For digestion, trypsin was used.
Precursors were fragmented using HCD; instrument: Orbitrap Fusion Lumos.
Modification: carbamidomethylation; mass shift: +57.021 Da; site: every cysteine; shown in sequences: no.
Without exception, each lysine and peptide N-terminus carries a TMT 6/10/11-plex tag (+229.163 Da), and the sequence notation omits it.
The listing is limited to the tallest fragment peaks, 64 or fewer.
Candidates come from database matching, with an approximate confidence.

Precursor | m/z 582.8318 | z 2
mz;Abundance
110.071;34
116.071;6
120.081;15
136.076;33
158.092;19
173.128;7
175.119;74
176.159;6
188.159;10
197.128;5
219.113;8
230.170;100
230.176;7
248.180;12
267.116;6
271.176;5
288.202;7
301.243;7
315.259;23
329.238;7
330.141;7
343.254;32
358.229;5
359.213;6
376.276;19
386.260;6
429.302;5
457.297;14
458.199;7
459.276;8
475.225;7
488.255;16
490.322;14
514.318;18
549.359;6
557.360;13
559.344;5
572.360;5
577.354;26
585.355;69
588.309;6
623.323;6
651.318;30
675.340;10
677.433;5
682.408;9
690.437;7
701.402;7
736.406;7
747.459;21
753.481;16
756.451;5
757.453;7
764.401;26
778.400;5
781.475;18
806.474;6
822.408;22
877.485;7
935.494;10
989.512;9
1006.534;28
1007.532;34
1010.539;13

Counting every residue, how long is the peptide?
9 residues in total.

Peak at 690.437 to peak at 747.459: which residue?
It works out to 57.022, which fits glycine (G) (residue mass 57.021).

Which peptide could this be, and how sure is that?
LFSLGAGDR
Estimated probability: 99%
Not ruled out: -

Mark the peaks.
immonium F 120.081 | y1-NH3 158.092 | y1 175.119 | tag ion 230.170 | a1 315.259 | y3-NH3 330.141 | b1 343.254 | y5-NH3 458.199 | y5 475.225 | b2 490.322 | a3 549.359 | b3-H2O 559.344 | b3 577.354 | y6 588.309 | y7 675.340 | b4 690.437 | b5 747.459 | y8 822.408
Further peaks fit a co-eluting peptide: EEYLLLR [z=2] - y2 288.202 | b2 488.255 | b3 651.318 | y5 677.433 | b4 764.401 | y6 806.474 | b5 877.485